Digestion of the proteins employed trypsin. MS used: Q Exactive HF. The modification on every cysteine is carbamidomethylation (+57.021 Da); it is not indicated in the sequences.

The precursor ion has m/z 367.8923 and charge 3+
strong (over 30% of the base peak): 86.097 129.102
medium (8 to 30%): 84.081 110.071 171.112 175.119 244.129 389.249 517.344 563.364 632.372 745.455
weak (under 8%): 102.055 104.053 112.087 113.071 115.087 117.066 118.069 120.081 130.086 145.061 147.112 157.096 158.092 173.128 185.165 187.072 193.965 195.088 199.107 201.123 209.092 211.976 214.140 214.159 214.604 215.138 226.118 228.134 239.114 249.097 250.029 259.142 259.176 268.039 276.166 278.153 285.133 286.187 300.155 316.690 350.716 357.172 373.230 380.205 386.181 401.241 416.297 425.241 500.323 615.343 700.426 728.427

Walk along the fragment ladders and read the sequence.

The precursor has m/z 367.8923 and charge 3+, which gives a neutral mass of 1100.655 Da.

y ions: C-terminus first, starting mass water plus a proton (19.018):
y1 175.119: +156.101 = R
y2 276.166: +101.047 = T
y3 389.249: +113.083 = L/I
y4 517.344: +128.095 = K
y5 632.372: +115.028 = D
y6 745.455: +113.083 = L/I
The last y ion falls 356.21 short of MH+, which corresponds to an unread stretch

Result: [356.21]LDKLTR, incomplete where a mass is shown. L stands for leucine or isoleucine, which have the same mass.

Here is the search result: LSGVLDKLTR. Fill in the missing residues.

356.21 = LSGV (calculated 356.206)
Whole peptide: calculated 1100.655 Da, measured 1100.655.

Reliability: 0.99
Peak annotations: y1 at 175.119; y2 at 276.166; y3 at 389.249; y4 at 517.344; y4(2+) at 259.176; y5 at 632.372; y5(2+) at 316.690; y6 at 745.455; y6(2+) at 373.230; b2 at 201.123; y1-17 at 158.092; y2-17 at 259.142; y4-17 at 500.323; y5-17 at 615.343; y6-17 at 728.427; a2 at 173.128; internal-SG-28 at 117.066; internal-GV-28 at 129.102; internal-SG at 145.061; internal-GV at 157.096; internal-LT at 215.138; internal-DK at 244.129; K-17 immonium at 84.081; L/I immonium at 86.097; R-17 immonium at 112.087